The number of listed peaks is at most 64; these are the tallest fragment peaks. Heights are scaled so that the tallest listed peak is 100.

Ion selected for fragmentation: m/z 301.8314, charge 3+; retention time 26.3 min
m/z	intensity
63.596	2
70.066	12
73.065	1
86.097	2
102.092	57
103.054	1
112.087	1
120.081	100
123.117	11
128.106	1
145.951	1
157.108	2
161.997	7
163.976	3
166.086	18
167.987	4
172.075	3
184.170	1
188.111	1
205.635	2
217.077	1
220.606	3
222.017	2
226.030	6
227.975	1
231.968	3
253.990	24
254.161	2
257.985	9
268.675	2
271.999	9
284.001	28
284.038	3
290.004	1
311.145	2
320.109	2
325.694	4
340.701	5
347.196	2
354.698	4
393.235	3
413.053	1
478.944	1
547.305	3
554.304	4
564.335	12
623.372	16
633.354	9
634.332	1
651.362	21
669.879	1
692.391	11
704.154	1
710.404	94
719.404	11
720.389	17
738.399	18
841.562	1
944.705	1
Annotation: 166.086: y1, 254.161: b2, 205.635: b3++, 564.335: b5, 651.362: b6, 738.399: b7, 393.235: b3-NH3, 547.305: b5-NH3, 633.354: b6-H2O, 720.389: b7-H2O, 623.372: a6, 710.404: a7, 70.066: P immonium, 112.087: R-NH3 immonium, 120.081: F immonium
Peptide: RPRPGSSF - 0.99
Mods: none
Matched intensity: 58%
Observed mass: 902.472 Da

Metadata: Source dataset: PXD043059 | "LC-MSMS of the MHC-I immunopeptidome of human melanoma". The sample originates from Homo sapiens. Keep in mind that nobody digested this sample with a protease before measuring it. The instrument in this experiment was orbitrap.